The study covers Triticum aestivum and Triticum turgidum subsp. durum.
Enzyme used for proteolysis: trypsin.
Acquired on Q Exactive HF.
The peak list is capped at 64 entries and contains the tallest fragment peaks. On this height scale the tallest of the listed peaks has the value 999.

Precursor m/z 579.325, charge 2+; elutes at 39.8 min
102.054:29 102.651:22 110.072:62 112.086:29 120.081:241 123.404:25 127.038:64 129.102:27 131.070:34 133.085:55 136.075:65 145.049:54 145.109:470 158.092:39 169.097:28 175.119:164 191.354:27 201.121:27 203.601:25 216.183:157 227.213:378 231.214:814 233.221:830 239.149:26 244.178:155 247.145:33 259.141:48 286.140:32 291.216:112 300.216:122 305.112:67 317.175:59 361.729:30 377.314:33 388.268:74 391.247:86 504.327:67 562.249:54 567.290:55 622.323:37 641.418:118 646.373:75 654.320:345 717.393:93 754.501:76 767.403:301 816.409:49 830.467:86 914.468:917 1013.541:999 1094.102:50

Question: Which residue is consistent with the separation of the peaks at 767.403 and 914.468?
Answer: Difference 147.065, in line with phenylalanine (F) (residue mass 147.068).

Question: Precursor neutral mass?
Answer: The m/z less the proton mass (1.00728), all multiplied by 2, is 1156.635 Da.

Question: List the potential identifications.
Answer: (itraq4)-VFLSGSFTR
Reliability: confident

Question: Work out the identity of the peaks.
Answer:
| m/z | ion |
|---|---|
| 112.086 | imm. R-NH3 |
| 120.081 | imm. F |
| 145.109 | whole tag |
| 158.092 | y1-NH3 |
| 175.119 | y1 |
| 216.183 | a1 |
| 244.178 | b1 |
| 259.141 | y2-NH3 |
| 391.247 | b2 |
| 504.327 | b3 |
| 567.290 | y5 |
| 654.320 | y6 |
| 717.393 | b6-H2O |
| 767.403 | y7 |
| 914.468 | y8 |